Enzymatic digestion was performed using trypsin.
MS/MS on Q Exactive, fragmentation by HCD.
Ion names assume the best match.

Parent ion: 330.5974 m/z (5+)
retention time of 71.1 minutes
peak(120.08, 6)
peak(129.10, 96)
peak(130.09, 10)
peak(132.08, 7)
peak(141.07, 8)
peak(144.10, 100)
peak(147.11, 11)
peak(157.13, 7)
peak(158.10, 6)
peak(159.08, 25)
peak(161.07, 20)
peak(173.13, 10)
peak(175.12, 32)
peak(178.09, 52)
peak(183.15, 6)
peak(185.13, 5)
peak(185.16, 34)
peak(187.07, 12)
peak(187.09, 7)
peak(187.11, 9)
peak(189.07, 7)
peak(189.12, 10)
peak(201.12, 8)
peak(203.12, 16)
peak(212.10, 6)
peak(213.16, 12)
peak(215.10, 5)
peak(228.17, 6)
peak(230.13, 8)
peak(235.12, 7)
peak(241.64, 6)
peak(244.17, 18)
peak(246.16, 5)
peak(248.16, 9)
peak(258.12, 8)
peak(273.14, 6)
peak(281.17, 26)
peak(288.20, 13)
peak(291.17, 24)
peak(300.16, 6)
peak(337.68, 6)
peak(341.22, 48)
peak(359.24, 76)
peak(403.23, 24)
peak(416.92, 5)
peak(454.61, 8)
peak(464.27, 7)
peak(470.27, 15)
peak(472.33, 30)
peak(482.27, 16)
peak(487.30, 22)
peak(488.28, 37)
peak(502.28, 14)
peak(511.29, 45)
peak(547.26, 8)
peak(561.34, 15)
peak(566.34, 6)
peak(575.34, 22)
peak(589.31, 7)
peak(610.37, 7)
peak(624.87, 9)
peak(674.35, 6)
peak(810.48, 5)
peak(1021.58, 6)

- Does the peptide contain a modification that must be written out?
  Negative.

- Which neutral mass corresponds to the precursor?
  Taking the proton mass 1.00728 off the m/z and then multiplying by 5 gives 1647.951 Da.

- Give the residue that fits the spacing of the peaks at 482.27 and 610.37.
  Difference 128.10, in line with lysine (K) (residue mass 128.09).

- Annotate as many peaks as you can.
  y1 +K	147.11
y2 +T	248.16
y4 +PH	482.27
y4(2+)	241.64
y5 +K	610.37
y7 +SI	810.48
y9 +PN	1021.58
y9(2+)	511.29
y10(2+) +K	575.34
y11(2+) +V	624.87
y11(3+)	416.92
y12(3+) +L	454.61
b2 +GM	189.07
y1-18	129.10
y1-17	130.09
y9-18(2+)	502.28
y10-18(2+)	566.34
a2	161.07

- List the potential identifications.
  GMVLVKPNSIKPHTK
Est. probability: 99%

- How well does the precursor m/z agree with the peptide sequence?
  m/z (calc) = 330.5972; error = +0.7 ppm.

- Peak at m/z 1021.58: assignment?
  The m/z 1021.58 peak is y9, meaning the last 9 residues (PNSIKPHTK), charge 1+.

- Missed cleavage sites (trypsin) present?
  There are none.